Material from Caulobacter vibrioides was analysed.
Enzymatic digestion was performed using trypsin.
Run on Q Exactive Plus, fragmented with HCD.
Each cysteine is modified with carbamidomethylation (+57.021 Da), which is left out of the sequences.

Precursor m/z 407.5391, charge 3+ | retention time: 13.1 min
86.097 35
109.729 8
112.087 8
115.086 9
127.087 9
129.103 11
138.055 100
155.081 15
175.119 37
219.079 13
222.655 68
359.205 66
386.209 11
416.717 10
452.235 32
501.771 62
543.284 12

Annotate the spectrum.
| m/z | ion |
|---|---|
| 86.097 | imm(L/I) |
| 112.087 | imm(R-NH3) |
| 155.081 | b(2)-CH4SO |
| 175.119 | y(1) |
| 219.079 | b(2) |
| 222.655 | y(3)^2 |
| 359.205 | y(6)^2 |
| 386.209 | parent-CH4SO^3 |
| 416.717 | y(7)^2 |
| 452.235 | y(8)^2 |
| 501.771 | y(9)^2 |

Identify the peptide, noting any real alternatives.
AM(ox)VADSADLRR
Confidence: near certain

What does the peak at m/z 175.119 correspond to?
m/z 175.119 is y(1): the last residue (R), charge 1+.